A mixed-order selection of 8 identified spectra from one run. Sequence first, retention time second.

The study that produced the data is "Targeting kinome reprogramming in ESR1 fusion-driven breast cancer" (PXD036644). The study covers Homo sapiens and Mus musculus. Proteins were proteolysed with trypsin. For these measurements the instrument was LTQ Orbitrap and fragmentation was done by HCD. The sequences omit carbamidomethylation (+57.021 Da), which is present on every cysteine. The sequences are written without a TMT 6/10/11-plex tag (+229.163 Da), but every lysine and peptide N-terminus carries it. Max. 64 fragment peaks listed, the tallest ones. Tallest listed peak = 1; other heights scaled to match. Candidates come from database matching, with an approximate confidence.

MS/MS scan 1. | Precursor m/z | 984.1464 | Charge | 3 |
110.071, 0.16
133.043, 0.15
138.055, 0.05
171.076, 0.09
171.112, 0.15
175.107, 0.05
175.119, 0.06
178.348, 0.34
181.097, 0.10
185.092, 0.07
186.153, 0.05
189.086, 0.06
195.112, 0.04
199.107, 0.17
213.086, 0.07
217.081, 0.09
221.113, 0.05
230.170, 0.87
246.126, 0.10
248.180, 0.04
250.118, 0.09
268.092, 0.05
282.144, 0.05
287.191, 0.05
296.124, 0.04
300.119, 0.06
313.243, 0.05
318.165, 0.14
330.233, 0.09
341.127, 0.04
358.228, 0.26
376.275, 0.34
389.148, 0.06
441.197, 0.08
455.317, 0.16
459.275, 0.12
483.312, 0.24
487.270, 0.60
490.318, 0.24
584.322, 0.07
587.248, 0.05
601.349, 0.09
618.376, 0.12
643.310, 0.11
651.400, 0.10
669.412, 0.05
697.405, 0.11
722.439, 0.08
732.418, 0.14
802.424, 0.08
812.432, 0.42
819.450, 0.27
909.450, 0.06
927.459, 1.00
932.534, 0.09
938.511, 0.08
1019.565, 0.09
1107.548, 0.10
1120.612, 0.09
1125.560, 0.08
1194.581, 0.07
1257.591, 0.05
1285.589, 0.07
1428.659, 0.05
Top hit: QEPLDDPTCIDTSETSLSNQNK (confidence 99%)
Fragment assignments: 927.459: b6+; 230.170: cleaved tag; 487.270: b2+; 812.432: b5+; 376.275: y1+; 819.450: y5+; 358.228: b1+; 490.318: y2+; 199.107: internal PT; 171.112: internal PT-CO; 133.043: C(cam) immonium; 732.418: y4+; 459.275: a2+; 618.376: y3+; 697.405: b4+; 1107.548: b8-H2O+; 181.097: internal PT-H2O; 330.233: a1+; 171.076: internal TS-H2O; 932.534: y6+; 601.349: y3-NH3+; 1019.565: y7+; 1120.612: y8+; 217.081: internal DT; 1125.560: b8+; 441.197: internal PLDD; 802.424: y5-NH3+; 213.086: internal DP; 584.322: b3+; 1285.589: b9+; 185.092: internal DP-CO; 189.086: internal TS; 909.450: b6-H2O+; 389.148: internal CID; 669.412: a4+; 1257.591: a9+; 587.248: internal PTCID
Retention time: 59.0 min

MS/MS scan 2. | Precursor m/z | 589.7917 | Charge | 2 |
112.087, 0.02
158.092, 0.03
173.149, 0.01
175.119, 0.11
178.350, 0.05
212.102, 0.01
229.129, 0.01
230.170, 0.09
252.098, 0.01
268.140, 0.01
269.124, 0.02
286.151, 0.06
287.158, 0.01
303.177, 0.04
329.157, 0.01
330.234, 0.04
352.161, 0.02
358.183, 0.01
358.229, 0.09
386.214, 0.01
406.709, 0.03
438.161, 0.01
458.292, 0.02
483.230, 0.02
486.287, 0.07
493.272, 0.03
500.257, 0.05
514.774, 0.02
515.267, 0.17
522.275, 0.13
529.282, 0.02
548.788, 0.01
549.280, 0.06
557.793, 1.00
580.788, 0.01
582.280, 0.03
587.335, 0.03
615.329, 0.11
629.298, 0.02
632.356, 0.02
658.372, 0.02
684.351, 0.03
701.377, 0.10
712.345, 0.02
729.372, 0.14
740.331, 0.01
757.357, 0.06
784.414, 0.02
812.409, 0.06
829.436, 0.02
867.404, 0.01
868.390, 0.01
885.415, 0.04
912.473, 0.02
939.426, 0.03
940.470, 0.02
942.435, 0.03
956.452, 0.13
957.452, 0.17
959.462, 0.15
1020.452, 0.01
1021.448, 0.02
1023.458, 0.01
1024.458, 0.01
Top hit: QQENM[Oxidation]QR (confidence 99%)
Fragment assignments: 557.793: precursor-CH4SO++; 729.372: b4+; 175.119: y1+; 615.329: b3+; 701.377: a4+; 230.170: cleaved tag; 358.229: b1+; 486.287: b2+; 757.357: y6-CH4SO+; 286.151: y2-NH3+; 812.409: b5-CH4SO+; 500.257: y4-CH4SO+; 303.177: y2+; 330.234: a1+; 587.335: a3+; 158.092: y1-NH3+; 940.470: b6-CH4SO+; 629.298: y5-CH4SO+; 458.292: a2+; 712.345: b4-NH3+; 112.087: R-NH3 immonium; 386.214: y3-CH4SO+; 580.788: precursor-H2O++
Retention time: 16.3 min

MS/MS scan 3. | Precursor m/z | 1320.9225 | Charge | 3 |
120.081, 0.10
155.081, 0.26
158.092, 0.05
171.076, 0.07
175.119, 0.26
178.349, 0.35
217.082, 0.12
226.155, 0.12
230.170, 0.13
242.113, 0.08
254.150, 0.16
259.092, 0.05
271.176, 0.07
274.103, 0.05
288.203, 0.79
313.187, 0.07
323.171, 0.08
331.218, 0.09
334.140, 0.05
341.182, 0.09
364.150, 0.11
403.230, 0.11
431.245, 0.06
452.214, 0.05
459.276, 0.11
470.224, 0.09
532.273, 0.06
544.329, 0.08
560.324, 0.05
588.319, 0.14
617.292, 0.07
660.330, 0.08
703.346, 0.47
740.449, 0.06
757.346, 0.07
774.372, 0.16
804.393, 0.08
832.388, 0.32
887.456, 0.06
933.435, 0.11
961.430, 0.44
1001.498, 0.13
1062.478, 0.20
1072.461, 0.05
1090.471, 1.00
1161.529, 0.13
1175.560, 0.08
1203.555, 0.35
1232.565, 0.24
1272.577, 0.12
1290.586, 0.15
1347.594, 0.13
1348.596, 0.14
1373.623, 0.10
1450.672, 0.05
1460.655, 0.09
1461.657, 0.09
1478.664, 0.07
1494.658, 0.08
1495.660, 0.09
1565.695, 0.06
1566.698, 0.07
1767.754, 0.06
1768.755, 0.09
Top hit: TQEDEEEISTSPGVSEFVSDAFDACNLNQEDLR (confidence 99%)
Fragment assignments: 1090.471: b7+; 288.203: y2+; 703.346: b4+; 961.430: b6+; 1203.555: b8+; 832.388: b5+; 175.119: y1+; 155.081: internal PG; 1232.565: y10+; 1062.478: a7+; 774.372: y6+; 254.150: internal PGV; 1290.586: b9+; 588.319: b3+; 1348.596: y11+ isotope; 1347.594: y11+; 230.170: cleaved tag; 1161.529: y9+; 1001.498: y8+; 1272.577: b9-H2O+; 217.082: internal SE; 459.276: b2+; 403.230: y3+; 933.435: a6+; 364.150: internal SEF; 1373.623: b10-H2O+; 120.081: F immonium; 1768.755: y15+ isotope; 1495.660: y12+ isotope; 331.218: b1+; 341.182: internal SPGV; 1461.657: b11-H2O+ isotope; 1460.655: b11-H2O+; 470.224: internal PGVSE; 660.330: y5+; 242.113: internal SPG; 804.393: a5+; 1175.560: a8+; 1494.658: y12+; 757.346: y6-NH3+; 271.176: y2-NH3+; 1478.664: b11+; 1566.698: y13+ isotope; 617.292: internal PGVSEF; 887.456: y7+; 1565.695: y13+; 1767.754: y15+; 532.273: y4+; 1072.461: b7-H2O+; 1450.672: a11+; 259.092: internal EE; 560.324: a3+; 274.103: internal SDA; 334.140: internal DAF; 158.092: y1-NH3+
Retention time: 92.9 min

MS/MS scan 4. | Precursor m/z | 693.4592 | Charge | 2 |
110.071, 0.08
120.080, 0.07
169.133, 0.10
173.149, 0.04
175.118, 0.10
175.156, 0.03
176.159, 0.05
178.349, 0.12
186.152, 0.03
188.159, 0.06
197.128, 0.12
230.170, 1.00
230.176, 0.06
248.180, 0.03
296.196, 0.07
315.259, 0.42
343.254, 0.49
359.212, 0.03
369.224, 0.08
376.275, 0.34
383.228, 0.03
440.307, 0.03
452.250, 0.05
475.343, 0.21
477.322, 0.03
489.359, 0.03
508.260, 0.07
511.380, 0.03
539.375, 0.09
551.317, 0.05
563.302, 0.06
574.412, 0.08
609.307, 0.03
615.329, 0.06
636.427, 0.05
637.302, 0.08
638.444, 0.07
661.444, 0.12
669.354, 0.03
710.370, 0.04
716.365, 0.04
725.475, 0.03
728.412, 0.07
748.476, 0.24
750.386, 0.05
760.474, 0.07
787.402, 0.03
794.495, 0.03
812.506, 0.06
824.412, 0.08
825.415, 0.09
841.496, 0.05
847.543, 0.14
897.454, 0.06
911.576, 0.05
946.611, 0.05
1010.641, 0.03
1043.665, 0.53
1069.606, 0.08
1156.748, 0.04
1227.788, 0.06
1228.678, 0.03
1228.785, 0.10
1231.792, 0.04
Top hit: LPVVSSVVK (confidence 99%)
Fragment assignments: 230.170: cleaved tag; 1043.665: y8+; 343.254: b1+; 315.259: a1+; 376.275: y1+; 748.476: y5+; 475.343: y2+; 847.543: y6+; 197.128: internal PV; 661.444: y4+; 169.133: internal PV-CO; 539.375: b3+; 574.412: y3+; 638.444: b4+; 296.196: internal PVV; 812.506: b6+; 946.611: y7+; 911.576: b7+; 511.380: a3+; 383.228: internal PVVS; 440.307: b2+; 725.475: b5+; 1010.641: b8+; 794.495: b6-H2O+
Retention time: 75.6 min

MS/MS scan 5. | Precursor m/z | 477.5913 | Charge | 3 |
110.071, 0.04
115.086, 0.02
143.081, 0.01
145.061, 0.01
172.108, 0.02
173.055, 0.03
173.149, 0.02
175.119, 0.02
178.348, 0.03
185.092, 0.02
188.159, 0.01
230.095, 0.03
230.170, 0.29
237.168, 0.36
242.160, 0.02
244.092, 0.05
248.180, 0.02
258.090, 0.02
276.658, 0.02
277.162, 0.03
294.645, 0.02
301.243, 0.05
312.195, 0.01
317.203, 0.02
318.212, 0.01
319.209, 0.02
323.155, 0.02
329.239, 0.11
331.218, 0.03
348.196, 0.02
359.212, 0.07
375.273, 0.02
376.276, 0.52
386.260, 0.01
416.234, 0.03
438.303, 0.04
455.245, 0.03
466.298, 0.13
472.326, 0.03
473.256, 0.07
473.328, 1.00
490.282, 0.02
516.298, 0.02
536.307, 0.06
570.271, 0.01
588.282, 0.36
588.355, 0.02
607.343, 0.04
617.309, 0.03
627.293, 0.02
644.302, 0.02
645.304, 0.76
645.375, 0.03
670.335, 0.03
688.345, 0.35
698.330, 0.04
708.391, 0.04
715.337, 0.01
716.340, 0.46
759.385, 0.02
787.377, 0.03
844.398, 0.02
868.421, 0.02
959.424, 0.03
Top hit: VHPCTACK (confidence 99%)
Fragment assignments: 376.276: y1+; 230.170: cleaved tag; 466.298: b2+; 329.239: b1+; 536.307: y2+; 301.243: a1+; 607.343: y3+; 708.391: y4+; 438.303: a2+; 110.071: H immonium; 868.421: y5+
Retention time: 27.6 min

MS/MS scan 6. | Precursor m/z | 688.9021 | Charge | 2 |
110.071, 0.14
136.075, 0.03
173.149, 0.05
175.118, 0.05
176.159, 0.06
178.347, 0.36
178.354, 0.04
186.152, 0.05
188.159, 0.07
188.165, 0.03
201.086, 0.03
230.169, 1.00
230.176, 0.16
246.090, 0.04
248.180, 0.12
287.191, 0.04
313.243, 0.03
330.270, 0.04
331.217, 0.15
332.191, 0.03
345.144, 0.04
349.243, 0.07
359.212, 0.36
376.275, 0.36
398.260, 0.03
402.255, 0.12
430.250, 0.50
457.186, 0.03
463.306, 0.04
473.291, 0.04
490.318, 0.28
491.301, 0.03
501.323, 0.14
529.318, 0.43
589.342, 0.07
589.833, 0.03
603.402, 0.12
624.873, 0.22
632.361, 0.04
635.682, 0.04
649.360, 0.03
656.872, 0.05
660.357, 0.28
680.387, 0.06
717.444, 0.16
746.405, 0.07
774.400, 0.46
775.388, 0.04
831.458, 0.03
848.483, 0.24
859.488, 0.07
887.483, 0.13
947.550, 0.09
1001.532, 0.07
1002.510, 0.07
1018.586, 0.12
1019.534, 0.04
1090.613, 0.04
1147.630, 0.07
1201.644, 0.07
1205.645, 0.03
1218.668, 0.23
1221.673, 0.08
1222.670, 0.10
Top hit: EAVMNINK (confidence 99%)
Fragment assignments: 230.169: cleaved tag; 430.250: b2+; 774.400: b5+; 529.318: b3+; 376.275: y1+; 359.212: b1+; 660.357: b4+; 490.318: y2+; 848.483: y5+; 717.444: y4+; 331.217: a1+; 501.323: a3+; 887.483: b6+; 603.402: y3+; 1018.586: y7+; 402.255: a2+; 947.550: y6+; 746.405: a5+; 1001.532: b7+; 859.488: a6+; 680.387: precursor-NH3++; 632.361: a4+; 246.090: internal MN; 473.291: y2-NH3+; 831.458: y5-NH3+
Retention time: 48.9 min

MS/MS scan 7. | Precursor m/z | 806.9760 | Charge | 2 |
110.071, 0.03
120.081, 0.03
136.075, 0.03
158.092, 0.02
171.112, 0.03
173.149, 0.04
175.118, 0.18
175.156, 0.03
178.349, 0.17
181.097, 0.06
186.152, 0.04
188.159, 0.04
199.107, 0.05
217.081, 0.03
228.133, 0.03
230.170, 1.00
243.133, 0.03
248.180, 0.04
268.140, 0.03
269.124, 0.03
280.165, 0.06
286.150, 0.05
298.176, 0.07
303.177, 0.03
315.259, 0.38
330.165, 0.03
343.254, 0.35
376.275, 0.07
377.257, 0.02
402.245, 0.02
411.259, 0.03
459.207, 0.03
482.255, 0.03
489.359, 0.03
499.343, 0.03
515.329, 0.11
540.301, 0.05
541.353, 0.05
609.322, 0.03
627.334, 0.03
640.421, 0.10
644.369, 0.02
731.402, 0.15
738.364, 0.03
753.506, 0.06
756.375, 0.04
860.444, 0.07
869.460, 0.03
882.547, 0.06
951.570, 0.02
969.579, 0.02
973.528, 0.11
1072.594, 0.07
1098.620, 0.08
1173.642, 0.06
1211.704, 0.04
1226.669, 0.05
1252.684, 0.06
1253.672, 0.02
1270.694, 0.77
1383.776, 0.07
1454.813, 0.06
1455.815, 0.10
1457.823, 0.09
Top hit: LPTVLESELVQR (confidence 99%)
Fragment assignments: 230.170: cleaved tag; 1270.694: y11+; 315.259: a1+; 343.254: b1+; 175.118: y1+; 731.402: y6+; 973.528: y8+; 515.329: y4+; 640.421: b4+; 1098.620: b8+; 860.444: y7+; 1072.594: y9+; 298.176: internal PTV; 280.165: internal PTV-H2O; 1173.642: y10+; 753.506: b5+; 882.547: b6+; 181.097: internal PT-H2O; 1252.684: y11-H2O+; 286.150: y2-NH3+; 199.107: internal PT; 540.301: internal PTVLE; 541.353: b3+; 1211.704: b9+; 411.259: internal PTVL; 303.177: y2+; 330.165: internal LES; 171.112: internal PT-CO; 459.207: internal LESE; 217.081: internal ES; 627.334: internal PTVLES; 228.133: internal VQ; 243.133: internal LE; 402.245: y3+; 644.369: y5+; 1253.672: y11-NH3+; 158.092: y1-NH3+; 969.579: b7+; 951.570: b7-H2O+
Retention time: 84.7 min

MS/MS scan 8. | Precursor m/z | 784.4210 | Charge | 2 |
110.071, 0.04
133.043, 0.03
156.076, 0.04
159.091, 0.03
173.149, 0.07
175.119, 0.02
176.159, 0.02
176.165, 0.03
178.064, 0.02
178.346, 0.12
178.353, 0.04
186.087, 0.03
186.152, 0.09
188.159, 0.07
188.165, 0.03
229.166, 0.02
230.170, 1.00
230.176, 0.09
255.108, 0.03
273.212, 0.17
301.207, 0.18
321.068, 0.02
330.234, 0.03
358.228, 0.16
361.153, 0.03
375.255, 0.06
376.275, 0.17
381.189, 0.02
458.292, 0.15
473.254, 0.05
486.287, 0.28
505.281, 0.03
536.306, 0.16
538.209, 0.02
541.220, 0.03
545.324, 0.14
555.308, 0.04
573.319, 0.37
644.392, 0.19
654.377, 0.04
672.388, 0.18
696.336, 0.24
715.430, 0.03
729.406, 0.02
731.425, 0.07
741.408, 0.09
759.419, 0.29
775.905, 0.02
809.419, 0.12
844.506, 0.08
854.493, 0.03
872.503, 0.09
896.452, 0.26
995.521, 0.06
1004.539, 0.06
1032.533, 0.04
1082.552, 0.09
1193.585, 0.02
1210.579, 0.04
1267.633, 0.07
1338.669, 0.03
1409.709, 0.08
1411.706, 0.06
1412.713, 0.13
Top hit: AGQSVSLCCK (confidence 99%)
Fragment assignments: 230.170: cleaved tag; 573.319: b4+; 759.419: b6+; 486.287: b3+; 896.452: y5+; 696.336: y3+; 644.392: a5+; 301.207: b1+; 672.388: b5+; 273.212: a1+; 376.275: y1+; 358.228: b2+; 536.306: y2+; 458.292: a3+; 545.324: a4+; 809.419: y4+; 741.408: b6-H2O+; 872.503: b7+; 1082.552: y7+; 844.506: a7+; 731.425: a6+; 1267.633: y9+; 995.521: y6+; 1004.539: a8+; 1032.533: b8+; 555.308: b4-H2O+; 654.377: b5-H2O+; 186.087: internal GQ; 854.493: b7-H2O+; 330.234: a2+; 133.043: C(cam) immonium; 361.153: internal SLC; 321.068: internal CC; 1193.585: y8-NH3+; 775.905: precursor-NH3++
Retention time: 40.6 min